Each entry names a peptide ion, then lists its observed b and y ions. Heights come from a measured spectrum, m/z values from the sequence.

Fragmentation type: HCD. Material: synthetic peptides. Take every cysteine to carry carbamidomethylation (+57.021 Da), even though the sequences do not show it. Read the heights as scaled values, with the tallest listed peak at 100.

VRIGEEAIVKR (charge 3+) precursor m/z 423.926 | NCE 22
258.187 (33) = y4²⁺
293.705 (67) = y5²⁺
303.214 (17) = y2
378.206 (17) = b7²⁺
402.282 (100) = y3
515.366 (50) = y4
555.325 (33) = b5
586.404 (17) = y5
684.367 (67) = b6
755.405 (83) = b7

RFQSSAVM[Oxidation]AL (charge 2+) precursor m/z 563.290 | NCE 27
132.102 (12) = y1
203.139 (37) = y2
304.177 (1) = b2
339.172 (7) = b6²⁺
350.174 (21) = y3
388.706 (30) = b7²⁺
432.235 (5) = b3
449.243 (3) = y4
462.224 (65) = b8²⁺
497.742 (11) = b9²⁺
519.267 (3) = b4
520.280 (1) = y5
606.299 (6) = b5
607.312 (2) = y6
677.337 (40) = b6
776.405 (100) = b7
923.440 (66) = b8
994.477 (21) = b9

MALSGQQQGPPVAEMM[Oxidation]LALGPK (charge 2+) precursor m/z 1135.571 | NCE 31
147.113 (13) = y1
203.085 (40) = b2
244.166 (31) = y2
301.187 (90) = y3
316.169 (32) = b3
403.201 (17) = b4
414.271 (51) = y4
485.308 (50) = y5
588.281 (30) = b6
598.392 (25) = y6
685.365 (35) = y13²⁺
716.340 (37) = b7
844.398 (29) = b8
876.468 (21) = y8
901.420 (32) = b9
998.472 (8) = b10
1005.511 (28) = y9
1076.548 (62) = y10
1194.594 (7) = b12
1272.669 (23) = y12
1369.722 (100) = y13
1426.743 (95) = y14
1554.802 (21) = y15

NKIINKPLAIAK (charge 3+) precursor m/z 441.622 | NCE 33
147.113 (27) = y1
218.150 (31) = y2
243.145 (44) = b2
306.708 (42) = y6²⁺
331.234 (14) = y3
356.229 (37) = b3
370.755 (4) = y7²⁺
402.271 (28) = y4
427.777 (11) = y8²⁺
469.313 (18) = b4
484.319 (21) = y9²⁺
496.816 (1) = b9²⁺
515.355 (24) = y5
540.861 (16) = y10²⁺
553.358 (1) = b10²⁺
583.356 (5) = b5
604.908 (6) = y11²⁺
612.408 (100) = y6
711.451 (4) = b6
740.503 (12) = y7
854.546 (20) = y8
967.630 (6) = y9
992.625 (1) = b9

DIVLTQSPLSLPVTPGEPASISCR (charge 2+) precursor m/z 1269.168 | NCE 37
175.119 (7) = y1
229.118 (46) = b2
328.187 (52) = b3
335.150 (3) = y2
422.182 (12) = y3
441.271 (11) = b4
535.266 (5) = y4
542.318 (7) = b5
622.298 (3) = y5
757.409 (5) = b7
790.388 (53) = y7
976.452 (6) = y9
1073.504 (52) = y10
1174.552 (15) = y11
1273.620 (3) = y12
1370.673 (100) = y13
1483.757 (9) = y14
1570.789 (7) = y15
1780.926 (18) = y17
1867.958 (6) = y18
1996.017 (3) = y19

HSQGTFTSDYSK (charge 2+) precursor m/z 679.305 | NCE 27
147.113 (23) = y1
225.098 (100) = b2
234.145 (43) = y2
353.157 (13) = b3
380.175 (3) = b7²⁺
397.208 (43) = y3
410.178 (3) = b4
511.226 (7) = b5
512.235 (10) = y4
599.267 (13) = y5
606.252 (3) = b11²⁺
610.775 (3) = y11²⁺
658.294 (10) = b6
700.315 (13) = y6
759.342 (7) = b7
847.383 (13) = y7
948.431 (7) = y8
961.401 (37) = b9
1005.452 (37) = y9
1124.464 (17) = b10
1133.511 (40) = y10
1211.496 (10) = b11
1220.543 (53) = y11

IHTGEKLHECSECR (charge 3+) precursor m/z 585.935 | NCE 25
251.150 (30) = b2
335.150 (4) = y2
352.198 (5) = b3
458.754 (2) = b8²⁺
489.182 (4) = y7²⁺
523.275 (2) = b9²⁺
609.771 (3) = y9²⁺
666.357 (1) = b6
702.803 (13) = y11²⁺
711.255 (2) = y5
711.328 (3) = b12²⁺
753.327 (100) = y12²⁺
821.857 (2) = y13²⁺
840.297 (4) = y6
977.356 (1) = y7
1090.440 (1) = y8

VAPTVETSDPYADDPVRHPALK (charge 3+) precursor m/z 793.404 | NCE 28
147.113 (4) = y1
171.113 (28) = b2
260.197 (7) = y2
369.213 (2) = b4
428.287 (21) = y4
459.288 (18) = y8²⁺
468.282 (2) = b5
516.801 (8) = y9²⁺
565.346 (2) = y5
721.447 (1) = y6
739.891 (100) = y13²⁺
797.405 (8) = y14²⁺
840.921 (21) = y15²⁺
891.444 (49) = y16²⁺
917.568 (32) = y8
955.966 (66) = y17²⁺
975.963 (2) = b18²⁺
1005.500 (54) = y18²⁺
1032.595 (10) = y9
1056.024 (29) = y19²⁺
1104.550 (17) = y20²⁺
1147.622 (5) = y10
1218.659 (4) = y11
1478.775 (11) = y13

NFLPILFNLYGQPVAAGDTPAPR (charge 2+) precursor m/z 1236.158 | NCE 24
262.119 (17) = b2
272.172 (11) = y2
375.203 (36) = b3
440.262 (16) = y4
472.255 (6) = b4
541.309 (19) = y5
585.340 (15) = b5
656.336 (3) = y6
698.424 (24) = b6
713.358 (21) = y7
784.395 (16) = y8
845.492 (12) = b7
855.432 (20) = y9
943.992 (1) = y18²⁺
954.500 (2) = y10
959.535 (7) = b8
1049.060 (61) = y20²⁺
1051.553 (100) = y11
1072.619 (18) = b9
1105.602 (10) = y21²⁺
1179.612 (12) = y12
1235.682 (12) = b10
1236.633 (83) = y13
1292.704 (4) = b11
1399.696 (34) = y14
1420.762 (17) = b12
1512.781 (10) = y15
1616.884 (2) = b14
1626.823 (18) = y16
1687.921 (2) = b15
1758.958 (2) = b16
1773.892 (14) = y17
1886.976 (7) = y18

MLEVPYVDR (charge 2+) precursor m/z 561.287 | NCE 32
175.119 (15) = y1
245.132 (39) = b2
290.146 (1) = y2
325.169 (11) = y5²⁺
374.174 (40) = b3
389.214 (2) = y3
473.243 (2) = b4
552.278 (4) = y4
649.330 (100) = y5
748.399 (22) = y6
877.441 (46) = y7
990.525 (9) = y8

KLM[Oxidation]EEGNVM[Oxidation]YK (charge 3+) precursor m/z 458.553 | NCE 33
147.113 (74) = y1
195.114 (13) = b3²⁺
242.186 (26) = b2
278.644 (7) = y4²⁺
310.176 (98) = y2
324.157 (4) = b5²⁺
389.222 (35) = b3
457.212 (100) = y3
518.264 (50) = b4
556.280 (54) = y4
647.307 (20) = b5
670.323 (20) = y5
704.328 (15) = b6
727.344 (28) = y6
818.371 (20) = b7

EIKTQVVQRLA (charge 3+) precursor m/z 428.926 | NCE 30
203.139 (7) = y2
243.134 (9) = b2
293.687 (3) = y5²⁺
350.205 (6) = b6²⁺
359.240 (13) = y3
407.251 (2) = y7²⁺
487.299 (79) = y4
521.822 (27) = y9²⁺
541.819 (3) = b9²⁺
586.367 (100) = y5
598.362 (2) = b10²⁺
600.335 (8) = b5
685.436 (24) = y6
699.404 (10) = b6
813.494 (19) = y7
914.542 (35) = y8

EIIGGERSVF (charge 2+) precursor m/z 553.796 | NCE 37
166.086 (10) = y1
243.134 (18) = b2
508.288 (6) = y4
637.330 (3) = y5
694.352 (15) = y6
751.373 (100) = y7
842.437 (2) = b8
864.457 (57) = y8

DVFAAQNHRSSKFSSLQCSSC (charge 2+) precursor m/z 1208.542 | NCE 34
179.048 (51) = y1
215.103 (86) = b2
266.081 (53) = y2
353.113 (12) = y3
362.171 (100) = b3
433.208 (57) = b4
504.245 (22) = b5
513.143 (19) = y4
641.202 (6) = y5
671.337 (9) = b12²⁺
746.347 (6) = b7
788.387 (8) = b14²⁺
831.903 (6) = b15²⁺
888.445 (10) = b16²⁺
1039.507 (9) = b9